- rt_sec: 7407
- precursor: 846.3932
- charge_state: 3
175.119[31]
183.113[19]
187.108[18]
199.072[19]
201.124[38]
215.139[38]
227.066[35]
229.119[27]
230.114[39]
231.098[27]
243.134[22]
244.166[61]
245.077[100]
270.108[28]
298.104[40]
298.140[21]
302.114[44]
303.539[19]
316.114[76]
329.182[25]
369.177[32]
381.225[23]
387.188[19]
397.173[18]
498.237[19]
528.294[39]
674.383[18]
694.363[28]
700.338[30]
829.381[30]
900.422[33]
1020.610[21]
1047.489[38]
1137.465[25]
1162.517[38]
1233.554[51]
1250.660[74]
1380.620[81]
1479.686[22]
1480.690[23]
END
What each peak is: 244.166 y2, 381.225 y3, 528.294 y4, 700.338 y6, 900.422 y8, 1047.489 y9, 1162.517 y10, 1233.554 y11, 1380.620 y12, 1479.686 y13, 245.077 b2, 316.114 b3, 829.381 b7, 227.066 b2-H2O, 298.104 b3-H2O, 397.173 b4-H2O, 201.124 int DL-CO, 215.139 int LT, 229.119 int DL, 230.114 int TQ, 302.114 int WD, 329.182 int TQV, 1480.690 y13 iso1
ID: EDAVWDLTQVFADFAEGDFHPK
ID confidence: confident
Formula: C117H161N27O37
Theoretical neutral mass: 2536.1547 Da
Source protein: Uncharacterized protein SAV0968 (SAV0968, Q99VC2)
Residues: 21-42
Species: Staphylococcus aureus
Measured neutral mass: 2536.158 Da

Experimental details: Taxonomy: Staphylococcus aureus. The study asks how a phage-resistant clinical Staphylococcus aureus strain of sequence type 239 responds to infection with a Herelleviridae phage. Exponential cultures were either infected with phage vB_SauM-515A1 at MOI 10 or left uninfected for 30 min, in three biological replicates, and analysed by proteomics alongside transcriptomics. Sample details: strain: SA191REV (sequence type 239); material: cells; medium: LB. enzyme=trypsin. Data were collected on Q Exactive HF.